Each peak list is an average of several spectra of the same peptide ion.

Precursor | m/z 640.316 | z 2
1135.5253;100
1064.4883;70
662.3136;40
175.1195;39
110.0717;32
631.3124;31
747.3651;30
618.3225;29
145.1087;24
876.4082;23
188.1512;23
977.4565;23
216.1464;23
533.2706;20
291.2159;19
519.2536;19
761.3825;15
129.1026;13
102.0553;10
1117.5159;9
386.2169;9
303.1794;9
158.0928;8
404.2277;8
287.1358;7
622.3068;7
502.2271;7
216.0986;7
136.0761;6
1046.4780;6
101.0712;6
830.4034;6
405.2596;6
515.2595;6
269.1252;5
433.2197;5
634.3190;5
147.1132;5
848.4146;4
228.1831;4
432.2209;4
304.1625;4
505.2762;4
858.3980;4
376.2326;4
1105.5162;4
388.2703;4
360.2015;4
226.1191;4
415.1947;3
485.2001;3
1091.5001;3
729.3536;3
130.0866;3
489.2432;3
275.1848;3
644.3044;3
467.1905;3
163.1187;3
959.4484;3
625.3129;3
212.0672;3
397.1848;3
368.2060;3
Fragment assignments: 175.1195 -> y1, 304.1625 -> y2, 432.2209 -> y3, 519.2536 -> y4, 618.3225 -> y5, 747.3651 -> y6, 876.4082 -> y7, 977.4565 -> y8, 1064.4883 -> y9, 216.1464 -> b1, 303.1794 -> b2, 404.2277 -> b3, 533.2706 -> b4, 662.3136 -> b5, 761.3825 -> b6, 848.4146 -> b7, 1105.5162 -> b9, 158.0928 -> y1-17, 287.1358 -> y2-17, 415.1947 -> y3-17, 502.2271 -> y4-17, 729.3536 -> y6-18, 858.3980 -> y7-18, 1046.4780 -> y9-18, 386.2169 -> b3-18, 515.2595 -> b4-18, 644.3044 -> b5-18, 830.4034 -> b7-18, 959.4484 -> b8-17, 188.1512 -> a1, 275.1848 -> a2, 376.2326 -> a3, 505.2762 -> a4, 634.3190 -> a5, 631.3124 -> prec-18^2, 216.0986 -> int. SQ, 101.0712 -> immonium Q, 102.0553 -> immonium E, 145.1087 -> tag ion
Best hit: (itraq4)-ASTEEVSQER
Est. probability: 0.99
Chemical formula: C48[13C]3H86N15[15N]O22 | Monoisotopic mass: 1278.6174 Da | Intensity explained: 68% | Stretches of unproven order: none

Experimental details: Sample from Plasmodium falciparum. Fragmentation was carried out by HCD.